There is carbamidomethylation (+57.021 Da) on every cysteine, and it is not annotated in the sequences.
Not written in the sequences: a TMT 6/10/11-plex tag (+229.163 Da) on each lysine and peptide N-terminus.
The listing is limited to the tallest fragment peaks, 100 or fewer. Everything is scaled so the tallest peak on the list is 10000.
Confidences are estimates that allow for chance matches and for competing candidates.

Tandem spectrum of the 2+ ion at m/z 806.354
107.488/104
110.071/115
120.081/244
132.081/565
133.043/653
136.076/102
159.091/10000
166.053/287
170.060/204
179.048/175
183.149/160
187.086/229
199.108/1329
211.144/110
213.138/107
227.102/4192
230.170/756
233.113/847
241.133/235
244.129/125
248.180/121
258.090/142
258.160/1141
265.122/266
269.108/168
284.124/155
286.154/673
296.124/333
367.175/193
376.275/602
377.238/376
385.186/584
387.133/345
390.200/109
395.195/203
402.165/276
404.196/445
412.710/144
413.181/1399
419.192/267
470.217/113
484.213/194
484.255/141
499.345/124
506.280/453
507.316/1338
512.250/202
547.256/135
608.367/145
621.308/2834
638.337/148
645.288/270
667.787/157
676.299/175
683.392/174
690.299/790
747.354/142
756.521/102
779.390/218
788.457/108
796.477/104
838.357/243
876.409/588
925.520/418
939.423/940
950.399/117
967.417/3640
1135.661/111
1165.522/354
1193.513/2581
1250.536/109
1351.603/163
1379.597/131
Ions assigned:
233.113	y2
419.192	y3
645.288	y5
377.238	b1
506.280	b2
621.308	b3
967.417	b5
1193.513	b7
1379.597	b8
939.423	a5
1165.522	a7
1351.603	a8
199.108	internal PE-CO
227.102	internal PE
258.090	internal CP
258.160	internal WV-CO
286.154	internal WV
387.133	internal CPE
413.181	internal PEW
512.250	internal PEWV
120.081	imm(F)
133.043	imm(C(cam))
159.091	imm(W)
230.170	intact tag
Best hit: FEDWCPEWVD, 99%
Elemental formula: C72[13C]4H99N14[15N]O22S
Monoisotopic mass: 1610.6914 Da
Backbone bonds with an ion: 6 of 9
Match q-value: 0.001
Protein: Sulfite reductase (tusE, A0A6P1ZFL0)
Taxon: Oceanidesulfovibrio marinus

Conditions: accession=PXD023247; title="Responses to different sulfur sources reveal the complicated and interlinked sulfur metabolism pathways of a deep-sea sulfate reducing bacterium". Sample organism: Oceanidesulfovibrio marinus. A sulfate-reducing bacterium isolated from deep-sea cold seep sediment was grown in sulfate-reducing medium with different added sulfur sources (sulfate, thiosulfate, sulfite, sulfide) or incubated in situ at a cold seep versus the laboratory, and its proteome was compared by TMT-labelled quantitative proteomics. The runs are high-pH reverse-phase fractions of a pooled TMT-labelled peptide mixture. Sample conditions: run type: fraction series; strain: CS1; material: cells. Protease for the digest: trypsin. The spectra come from Q Exactive Plus, and fragmentation was by HCD.